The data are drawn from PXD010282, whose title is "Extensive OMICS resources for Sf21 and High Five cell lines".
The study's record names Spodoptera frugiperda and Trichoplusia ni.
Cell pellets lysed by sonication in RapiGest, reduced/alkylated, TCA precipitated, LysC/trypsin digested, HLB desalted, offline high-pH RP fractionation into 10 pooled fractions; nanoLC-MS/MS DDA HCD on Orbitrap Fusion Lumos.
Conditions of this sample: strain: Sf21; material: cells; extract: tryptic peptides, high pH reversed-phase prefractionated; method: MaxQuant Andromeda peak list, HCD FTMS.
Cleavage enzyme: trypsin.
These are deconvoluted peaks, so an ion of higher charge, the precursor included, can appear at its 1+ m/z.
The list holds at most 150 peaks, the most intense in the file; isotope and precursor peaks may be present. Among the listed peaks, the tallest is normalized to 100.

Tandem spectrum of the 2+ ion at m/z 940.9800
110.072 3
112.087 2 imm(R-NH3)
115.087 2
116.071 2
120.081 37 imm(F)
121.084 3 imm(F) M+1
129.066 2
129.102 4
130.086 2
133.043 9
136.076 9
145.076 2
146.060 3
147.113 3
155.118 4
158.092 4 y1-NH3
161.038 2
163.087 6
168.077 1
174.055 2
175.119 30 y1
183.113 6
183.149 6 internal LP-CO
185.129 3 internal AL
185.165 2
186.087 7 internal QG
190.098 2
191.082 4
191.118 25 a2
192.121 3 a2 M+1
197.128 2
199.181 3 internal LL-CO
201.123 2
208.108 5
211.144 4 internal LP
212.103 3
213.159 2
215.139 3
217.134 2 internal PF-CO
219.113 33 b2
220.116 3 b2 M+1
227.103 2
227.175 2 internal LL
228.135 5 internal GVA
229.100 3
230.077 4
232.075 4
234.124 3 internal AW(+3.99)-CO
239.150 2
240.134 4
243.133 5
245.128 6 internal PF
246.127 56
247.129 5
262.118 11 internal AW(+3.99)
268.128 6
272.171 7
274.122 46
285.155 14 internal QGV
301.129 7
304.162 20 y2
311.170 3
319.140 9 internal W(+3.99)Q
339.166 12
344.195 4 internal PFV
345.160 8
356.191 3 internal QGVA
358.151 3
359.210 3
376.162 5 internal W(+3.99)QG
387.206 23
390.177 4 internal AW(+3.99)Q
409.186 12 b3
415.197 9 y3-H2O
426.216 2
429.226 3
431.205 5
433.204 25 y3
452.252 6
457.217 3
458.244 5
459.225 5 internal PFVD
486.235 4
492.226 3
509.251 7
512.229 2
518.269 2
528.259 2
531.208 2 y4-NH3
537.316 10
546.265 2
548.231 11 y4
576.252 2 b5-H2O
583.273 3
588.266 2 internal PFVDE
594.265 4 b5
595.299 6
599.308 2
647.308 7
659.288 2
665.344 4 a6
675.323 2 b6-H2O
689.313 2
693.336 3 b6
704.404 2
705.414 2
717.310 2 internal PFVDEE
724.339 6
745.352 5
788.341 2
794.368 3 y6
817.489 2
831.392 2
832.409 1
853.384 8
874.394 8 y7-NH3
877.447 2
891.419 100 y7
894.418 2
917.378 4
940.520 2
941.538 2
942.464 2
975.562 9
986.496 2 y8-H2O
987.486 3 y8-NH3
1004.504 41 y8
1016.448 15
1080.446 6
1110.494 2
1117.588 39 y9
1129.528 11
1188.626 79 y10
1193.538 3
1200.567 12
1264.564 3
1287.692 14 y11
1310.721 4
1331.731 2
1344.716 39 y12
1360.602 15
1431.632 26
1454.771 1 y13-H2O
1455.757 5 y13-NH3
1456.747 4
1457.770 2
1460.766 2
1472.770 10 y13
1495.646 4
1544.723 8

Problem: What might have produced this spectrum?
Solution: FAW(+3.99)QGVALLPFVDEER
How sure: high, 90%

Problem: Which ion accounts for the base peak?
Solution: At m/z 891.419 the ion is y7, which denotes the last 7 residues (PFVDEER), charge 1+.

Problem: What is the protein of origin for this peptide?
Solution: 5'-3' exoribonuclease (LOC118275454, A0A9R0EP69, Spodoptera frugiperda), residues 633 to 648; number of other genes with the same peptide: 1.

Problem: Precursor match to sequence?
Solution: Calculated m/z 940.9807 implies an error of -0.7 ppm.